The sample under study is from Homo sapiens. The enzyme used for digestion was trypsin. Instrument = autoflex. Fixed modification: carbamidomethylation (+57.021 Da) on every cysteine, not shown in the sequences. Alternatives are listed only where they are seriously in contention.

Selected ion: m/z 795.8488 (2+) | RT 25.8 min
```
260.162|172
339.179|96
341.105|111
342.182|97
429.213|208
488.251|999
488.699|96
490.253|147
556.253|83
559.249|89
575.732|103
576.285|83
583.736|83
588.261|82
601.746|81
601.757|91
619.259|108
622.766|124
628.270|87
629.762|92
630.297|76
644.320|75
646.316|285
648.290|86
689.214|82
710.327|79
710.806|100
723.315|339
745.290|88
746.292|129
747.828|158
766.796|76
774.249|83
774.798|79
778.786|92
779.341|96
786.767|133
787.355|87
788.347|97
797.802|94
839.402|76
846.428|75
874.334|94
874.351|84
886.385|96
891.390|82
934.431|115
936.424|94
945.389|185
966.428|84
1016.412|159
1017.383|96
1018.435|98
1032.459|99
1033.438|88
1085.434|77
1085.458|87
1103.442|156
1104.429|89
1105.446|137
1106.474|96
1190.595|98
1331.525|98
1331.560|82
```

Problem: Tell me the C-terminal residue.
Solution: Q, glutamine.

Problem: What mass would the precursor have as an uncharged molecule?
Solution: 1589.683 Da, which is the difference m/z − 1.00728 multiplied by 2.

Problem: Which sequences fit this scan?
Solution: {"GKEDEGEEAASPMLQ": 0.99}

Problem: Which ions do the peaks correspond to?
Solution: y2 (260.162), y4 (488.251), y6 (646.316), y10 (1032.459), b7 (745.290), b8 (874.351), b9 (945.389), b10 (1016.412), b11 (1103.442), b13 (1331.525), b11-18 (1085.434), int(PML) (342.182), int(SPML) (429.213)

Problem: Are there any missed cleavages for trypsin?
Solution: 1 skipped, after K2.

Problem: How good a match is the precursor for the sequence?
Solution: The deviation from the calculated m/z of 795.8512 is -3.1 ppm.

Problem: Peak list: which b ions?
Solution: b7, b8, b9, b10, b11 and b13.